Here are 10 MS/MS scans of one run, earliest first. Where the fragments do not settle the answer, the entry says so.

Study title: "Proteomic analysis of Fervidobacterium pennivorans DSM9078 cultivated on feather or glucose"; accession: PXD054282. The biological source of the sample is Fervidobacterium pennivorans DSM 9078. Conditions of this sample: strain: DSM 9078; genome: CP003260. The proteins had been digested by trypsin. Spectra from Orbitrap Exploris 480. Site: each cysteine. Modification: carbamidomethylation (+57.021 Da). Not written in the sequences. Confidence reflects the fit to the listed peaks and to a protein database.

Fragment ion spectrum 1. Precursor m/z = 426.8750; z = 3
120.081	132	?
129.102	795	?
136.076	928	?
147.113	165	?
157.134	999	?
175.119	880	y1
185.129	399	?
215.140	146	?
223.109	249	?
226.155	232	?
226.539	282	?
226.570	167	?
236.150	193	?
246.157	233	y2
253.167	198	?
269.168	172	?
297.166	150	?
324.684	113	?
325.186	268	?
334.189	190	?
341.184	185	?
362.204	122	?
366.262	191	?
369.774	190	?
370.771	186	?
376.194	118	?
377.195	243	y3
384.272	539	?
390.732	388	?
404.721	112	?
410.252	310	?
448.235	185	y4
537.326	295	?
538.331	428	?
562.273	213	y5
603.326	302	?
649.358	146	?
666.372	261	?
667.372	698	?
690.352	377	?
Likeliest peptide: SEKTEAANAMAR
Conf.: strong
Modifications: none
Molecular formula: C50H87N17O20S
Calculated monoisotopic mass: 1277.6034 Da
Precursor mass error: -0.2 ppm
Matched intensity: 14%
Cleavages seen: 5 of 11
Precursor neutral mass: 1277.603 Da

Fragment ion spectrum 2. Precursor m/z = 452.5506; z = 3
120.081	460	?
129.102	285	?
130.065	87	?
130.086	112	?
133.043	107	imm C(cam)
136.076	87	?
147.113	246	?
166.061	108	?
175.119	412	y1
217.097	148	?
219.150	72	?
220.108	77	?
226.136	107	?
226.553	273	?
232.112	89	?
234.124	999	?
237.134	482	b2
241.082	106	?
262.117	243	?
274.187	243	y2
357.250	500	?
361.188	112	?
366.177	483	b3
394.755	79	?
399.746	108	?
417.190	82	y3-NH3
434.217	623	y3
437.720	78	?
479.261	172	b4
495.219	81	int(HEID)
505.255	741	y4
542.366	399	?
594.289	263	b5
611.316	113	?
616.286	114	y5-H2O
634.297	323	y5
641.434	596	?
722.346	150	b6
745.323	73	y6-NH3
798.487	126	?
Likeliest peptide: VHEIDQEACVR
Conf.: very strong
Modifications: only the fixed ones
Molecular formula: C55H90N18O20S
Calculated monoisotopic mass: 1354.6299 Da
Precursor mass error: +0.0 ppm
Matched intensity: 44%
Cleavages seen: 9 of 10
Precursor neutral mass: 1354.630 Da
Likely co-fragmented peptide: NFVGKPIK [z=2] - 147.113 = y1, 262.117 = b2, 357.250 = y3, 361.188 = b3, 542.366 = y5, 641.434 = y6

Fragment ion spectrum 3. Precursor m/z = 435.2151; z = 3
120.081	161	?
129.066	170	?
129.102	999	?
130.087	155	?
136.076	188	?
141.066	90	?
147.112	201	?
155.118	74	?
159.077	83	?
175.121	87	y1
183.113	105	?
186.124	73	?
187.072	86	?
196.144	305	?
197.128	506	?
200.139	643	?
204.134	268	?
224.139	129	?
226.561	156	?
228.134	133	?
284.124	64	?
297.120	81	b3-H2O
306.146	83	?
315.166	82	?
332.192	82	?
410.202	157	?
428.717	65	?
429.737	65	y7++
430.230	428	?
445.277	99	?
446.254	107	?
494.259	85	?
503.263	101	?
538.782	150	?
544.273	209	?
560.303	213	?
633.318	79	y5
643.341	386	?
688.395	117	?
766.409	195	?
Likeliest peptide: EANMPKDTIER
Conf.: moderate
Precursor neutral mass: 1302.623 Da

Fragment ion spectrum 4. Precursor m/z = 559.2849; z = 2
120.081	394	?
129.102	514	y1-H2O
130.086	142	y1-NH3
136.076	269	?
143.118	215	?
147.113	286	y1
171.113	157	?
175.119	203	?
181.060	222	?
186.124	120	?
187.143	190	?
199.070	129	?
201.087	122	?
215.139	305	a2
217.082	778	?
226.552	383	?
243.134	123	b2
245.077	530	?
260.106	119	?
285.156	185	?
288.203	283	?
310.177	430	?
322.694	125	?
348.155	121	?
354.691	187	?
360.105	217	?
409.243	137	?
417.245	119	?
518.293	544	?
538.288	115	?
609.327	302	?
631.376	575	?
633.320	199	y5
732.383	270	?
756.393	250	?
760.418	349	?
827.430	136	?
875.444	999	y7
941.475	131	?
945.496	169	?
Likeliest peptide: LEELEEIDK
Conf.: strong
Modifications: none
Molecular formula: C48H80N10O20
Calculated monoisotopic mass: 1116.5550 Da
Precursor mass error: +0.2 ppm
Matched intensity: 23%
Cleavages seen: 3 of 8
Precursor neutral mass: 1116.555 Da
Likely co-fragmented peptide: LTKM[Oxidation]M[Oxidation]VNAFAEVYK [z=3] - 310.177 = y2, 409.243 = y3, 538.288 = y4, 609.327 = y5, 756.393 = y6, 827.430 = y7, 941.475 = y8

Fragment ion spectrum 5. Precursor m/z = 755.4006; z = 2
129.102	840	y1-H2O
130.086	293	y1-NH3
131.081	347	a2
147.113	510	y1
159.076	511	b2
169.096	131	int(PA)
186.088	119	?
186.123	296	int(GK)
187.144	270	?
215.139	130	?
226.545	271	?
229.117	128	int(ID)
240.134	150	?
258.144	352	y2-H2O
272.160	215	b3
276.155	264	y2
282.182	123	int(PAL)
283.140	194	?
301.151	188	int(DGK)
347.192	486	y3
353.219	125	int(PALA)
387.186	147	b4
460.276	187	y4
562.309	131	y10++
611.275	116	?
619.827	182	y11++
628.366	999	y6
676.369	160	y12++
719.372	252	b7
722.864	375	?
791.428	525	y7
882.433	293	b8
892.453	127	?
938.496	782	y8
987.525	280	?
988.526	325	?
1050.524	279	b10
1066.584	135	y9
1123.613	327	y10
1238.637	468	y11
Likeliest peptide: SAIDGKFYPALAEK
Conf.: very strong
Modifications: none
Molecular formula: C70H108N16O21
Calculated monoisotopic mass: 1508.7875 Da
Precursor mass error: -0.6 ppm
Matched intensity: 80%
Cleavages seen: 11 of 13
Precursor neutral mass: 1508.787 Da

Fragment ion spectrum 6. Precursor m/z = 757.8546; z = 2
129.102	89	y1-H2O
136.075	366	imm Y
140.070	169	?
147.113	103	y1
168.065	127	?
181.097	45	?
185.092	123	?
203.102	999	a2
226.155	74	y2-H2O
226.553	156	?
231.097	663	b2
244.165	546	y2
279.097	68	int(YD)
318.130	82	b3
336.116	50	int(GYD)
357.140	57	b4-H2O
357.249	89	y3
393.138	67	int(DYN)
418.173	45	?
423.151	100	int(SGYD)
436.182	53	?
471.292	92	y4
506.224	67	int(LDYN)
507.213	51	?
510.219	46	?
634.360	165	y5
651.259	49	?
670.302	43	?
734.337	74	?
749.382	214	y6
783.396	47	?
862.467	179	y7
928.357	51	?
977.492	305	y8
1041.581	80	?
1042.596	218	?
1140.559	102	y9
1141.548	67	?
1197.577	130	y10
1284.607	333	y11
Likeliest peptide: TESGYDLDYNLPK
Conf.: very strong
Modifications: none
Molecular formula: C67H99N15O25
Calculated monoisotopic mass: 1513.6937 Da
Precursor mass error: +0.7 ppm
Matched intensity: 77%
Cleavages seen: 11 of 12
Precursor neutral mass: 1513.695 Da

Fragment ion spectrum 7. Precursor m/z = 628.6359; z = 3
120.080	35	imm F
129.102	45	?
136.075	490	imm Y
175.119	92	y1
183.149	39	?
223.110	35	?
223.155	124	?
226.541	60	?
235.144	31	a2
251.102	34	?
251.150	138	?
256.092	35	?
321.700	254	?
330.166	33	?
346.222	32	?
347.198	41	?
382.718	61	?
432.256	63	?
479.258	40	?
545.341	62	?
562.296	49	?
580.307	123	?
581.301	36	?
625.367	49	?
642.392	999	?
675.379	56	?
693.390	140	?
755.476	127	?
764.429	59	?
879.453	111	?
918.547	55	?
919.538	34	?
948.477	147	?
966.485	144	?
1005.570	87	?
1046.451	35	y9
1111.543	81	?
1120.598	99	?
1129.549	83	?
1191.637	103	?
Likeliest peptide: VYDVTFIEFDGTNAHR
Conf.: weak
Precursor neutral mass: 1882.886 Da
Likely co-fragmented peptide: HLLDTIADSYIPLKER [z=3] - 251.150 = b2, 432.256 = y3, 479.258 = b4, 545.341 = y4, 580.307 = b5, 642.392 = y5, 693.390 = b6, 755.476 = y6, 764.429 = b7, 879.453 = b8, 918.547 = y7, 966.485 = b9, 1005.570 = y8, 1120.598 = y9, 1129.549 = b10, 1191.637 = y10

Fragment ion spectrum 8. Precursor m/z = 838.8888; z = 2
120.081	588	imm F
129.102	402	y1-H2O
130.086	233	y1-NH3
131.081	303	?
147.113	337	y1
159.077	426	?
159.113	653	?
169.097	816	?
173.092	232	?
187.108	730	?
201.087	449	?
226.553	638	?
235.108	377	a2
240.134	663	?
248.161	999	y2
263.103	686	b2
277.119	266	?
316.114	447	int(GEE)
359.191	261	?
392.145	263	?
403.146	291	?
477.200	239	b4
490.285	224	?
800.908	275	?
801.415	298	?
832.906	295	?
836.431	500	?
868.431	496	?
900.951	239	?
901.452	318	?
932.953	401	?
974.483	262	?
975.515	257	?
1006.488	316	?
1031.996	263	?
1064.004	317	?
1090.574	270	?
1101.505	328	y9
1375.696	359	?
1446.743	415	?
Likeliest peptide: FDVDVYDGEEFLTK
Conf.: strong
Modifications: none
Molecular formula: C77H109N15O27
Calculated monoisotopic mass: 1675.7617 Da
Precursor mass error: +0.8 ppm
Matched intensity: 29%
Cleavages seen: 5 of 13
Precursor neutral mass: 1675.763 Da

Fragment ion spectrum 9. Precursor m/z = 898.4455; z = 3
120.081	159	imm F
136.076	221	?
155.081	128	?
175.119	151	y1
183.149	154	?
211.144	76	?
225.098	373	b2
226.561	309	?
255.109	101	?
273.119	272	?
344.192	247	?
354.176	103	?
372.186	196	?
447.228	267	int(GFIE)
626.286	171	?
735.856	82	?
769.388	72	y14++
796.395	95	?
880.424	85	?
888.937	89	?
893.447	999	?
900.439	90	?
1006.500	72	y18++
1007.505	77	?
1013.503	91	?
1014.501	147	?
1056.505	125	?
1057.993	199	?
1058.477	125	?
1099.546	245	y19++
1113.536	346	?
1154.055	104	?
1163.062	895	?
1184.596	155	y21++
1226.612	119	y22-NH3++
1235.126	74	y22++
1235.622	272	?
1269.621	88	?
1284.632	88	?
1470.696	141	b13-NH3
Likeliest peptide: SHTGIWNVFNPSFGGFIEGDVTRR
Conf.: strong
Modifications: none
Molecular formula: C122H177N35O35
Calculated monoisotopic mass: 2692.3146 Da
Precursor mass error: +0.0 ppm
Matched intensity: 23%
Cleavages seen: 6 of 23
Precursor neutral mass: 2692.315 Da

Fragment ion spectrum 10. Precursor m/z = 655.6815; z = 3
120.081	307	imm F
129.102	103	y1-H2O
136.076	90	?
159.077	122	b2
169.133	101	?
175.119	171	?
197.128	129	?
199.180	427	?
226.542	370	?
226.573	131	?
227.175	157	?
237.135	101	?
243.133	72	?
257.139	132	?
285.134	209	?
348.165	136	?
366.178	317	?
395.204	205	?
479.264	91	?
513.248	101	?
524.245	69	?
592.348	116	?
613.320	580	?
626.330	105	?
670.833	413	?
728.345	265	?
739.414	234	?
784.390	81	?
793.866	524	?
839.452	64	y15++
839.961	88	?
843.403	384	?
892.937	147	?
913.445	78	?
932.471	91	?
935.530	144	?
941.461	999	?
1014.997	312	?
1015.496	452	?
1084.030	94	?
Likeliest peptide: TGESDIVDRIVAVTFTNK
Conf.: weak
Precursor neutral mass: 1964.023 Da